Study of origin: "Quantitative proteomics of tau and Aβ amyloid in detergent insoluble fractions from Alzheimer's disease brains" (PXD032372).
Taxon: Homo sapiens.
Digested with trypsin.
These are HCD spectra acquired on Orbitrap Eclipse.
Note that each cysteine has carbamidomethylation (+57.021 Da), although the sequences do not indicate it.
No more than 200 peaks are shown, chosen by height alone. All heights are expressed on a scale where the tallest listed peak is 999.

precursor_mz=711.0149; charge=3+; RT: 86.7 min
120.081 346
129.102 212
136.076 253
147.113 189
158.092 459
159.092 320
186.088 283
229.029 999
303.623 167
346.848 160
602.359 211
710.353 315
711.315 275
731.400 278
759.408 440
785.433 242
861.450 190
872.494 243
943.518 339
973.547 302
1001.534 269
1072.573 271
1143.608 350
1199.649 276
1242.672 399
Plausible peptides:
1. NADDVSTWVAAEIVTSHTSK - highly likely, 90%
Precursor mass error: -0.0 ppm
Explained intensity: 44%
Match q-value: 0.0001
Taxon: Homo sapiens
Precursor neutral mass: 2130.023 Da
Peak annotations: y1+ = 147.113, y7+ = 759.408, y8+ = 872.494, y9+ = 1001.534, y10+ = 1072.573, y11+ = 1143.608, y12+ = 1242.672, b2+ = 186.088, y1-H2O+ = 129.102, y3-H2O++ = 159.092, a2+ = 158.092